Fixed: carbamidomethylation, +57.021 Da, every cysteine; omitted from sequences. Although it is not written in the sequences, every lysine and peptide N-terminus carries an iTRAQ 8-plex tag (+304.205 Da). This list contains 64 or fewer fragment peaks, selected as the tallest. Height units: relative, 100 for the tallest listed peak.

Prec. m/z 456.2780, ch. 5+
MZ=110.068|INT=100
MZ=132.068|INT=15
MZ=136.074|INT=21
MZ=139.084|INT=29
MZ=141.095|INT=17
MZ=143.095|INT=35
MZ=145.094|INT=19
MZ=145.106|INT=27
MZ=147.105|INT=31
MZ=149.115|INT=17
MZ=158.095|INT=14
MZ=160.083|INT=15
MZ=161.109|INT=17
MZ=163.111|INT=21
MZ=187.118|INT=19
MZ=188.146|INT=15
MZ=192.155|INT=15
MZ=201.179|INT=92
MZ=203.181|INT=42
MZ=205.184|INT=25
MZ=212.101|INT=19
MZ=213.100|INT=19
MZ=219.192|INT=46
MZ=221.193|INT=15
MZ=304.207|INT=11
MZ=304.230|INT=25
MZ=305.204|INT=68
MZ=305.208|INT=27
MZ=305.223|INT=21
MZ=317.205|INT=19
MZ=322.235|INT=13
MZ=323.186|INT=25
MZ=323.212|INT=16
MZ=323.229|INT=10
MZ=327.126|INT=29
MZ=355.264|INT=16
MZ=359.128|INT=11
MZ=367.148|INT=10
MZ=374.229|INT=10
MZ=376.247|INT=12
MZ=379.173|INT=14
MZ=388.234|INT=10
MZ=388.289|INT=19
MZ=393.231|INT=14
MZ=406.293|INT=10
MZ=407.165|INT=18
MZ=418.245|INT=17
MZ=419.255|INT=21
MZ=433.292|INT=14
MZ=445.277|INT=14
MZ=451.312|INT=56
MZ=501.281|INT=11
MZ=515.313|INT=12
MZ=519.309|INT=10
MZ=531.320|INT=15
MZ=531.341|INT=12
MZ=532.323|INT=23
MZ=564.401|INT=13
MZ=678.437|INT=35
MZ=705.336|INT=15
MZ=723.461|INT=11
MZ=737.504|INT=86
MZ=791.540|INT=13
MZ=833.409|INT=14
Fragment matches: 110.068 (Imm-H) | 451.312 (y1) | 532.323 (b4²⁺) | 564.401 (y2) | 678.437 (y3) | 737.504 (b1) | 791.540 (y4)
Sequences that fit:
1) KPNDQSAHINLK [98%]
Modifications: only the fixed ones; Calculated monoisotopic mass: 2276.3369 Da; Precursor error: +7.3 ppm; Share of listed intensity explained: 22%; Bond coverage: 6 of 11; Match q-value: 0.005; Measured neutral mass: 2276.354 Da; Residues the ladder does not order: P2-D4, Q5-H8

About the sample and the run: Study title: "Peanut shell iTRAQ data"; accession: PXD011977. organism=Arachis hypogaea. Experimental condition: run type: fraction series; material: shell; extract: high-pH reversed-phase peptide fraction; itraq channels: mixed treatment conditions. The proteins had been digested by trypsin. The experiment used TripleTOF 5600 as its mass spectrometer.